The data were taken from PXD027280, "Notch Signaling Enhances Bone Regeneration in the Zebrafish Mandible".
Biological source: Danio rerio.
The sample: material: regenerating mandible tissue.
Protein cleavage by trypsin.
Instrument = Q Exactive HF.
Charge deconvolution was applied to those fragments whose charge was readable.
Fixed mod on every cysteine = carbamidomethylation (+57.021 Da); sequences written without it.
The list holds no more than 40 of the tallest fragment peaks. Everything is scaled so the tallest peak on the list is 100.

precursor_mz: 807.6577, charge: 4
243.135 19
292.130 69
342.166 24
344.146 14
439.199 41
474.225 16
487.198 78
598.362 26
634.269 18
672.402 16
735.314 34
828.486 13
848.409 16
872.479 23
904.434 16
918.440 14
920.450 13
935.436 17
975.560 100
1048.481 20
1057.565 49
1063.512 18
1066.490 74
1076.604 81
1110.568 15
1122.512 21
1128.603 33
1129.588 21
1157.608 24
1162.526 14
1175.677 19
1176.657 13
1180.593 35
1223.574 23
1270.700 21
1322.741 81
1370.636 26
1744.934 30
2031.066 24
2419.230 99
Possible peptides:
1. KSPGFGGFGSSGMSSITSATIITDTIEPEKPK [0.60]
Assigned peaks: 598.362 (y5), 243.135 (y6+++ +E), 1157.608 (y10), 1270.700 (y11 +I), 872.479 (y16++), 2031.066 (y19 +SSI), 1066.490 (b12), 904.434 (b10-H2O), 1048.481 (b12-H2O), 634.269 (b14-NH3++), 292.130 (int. FGS)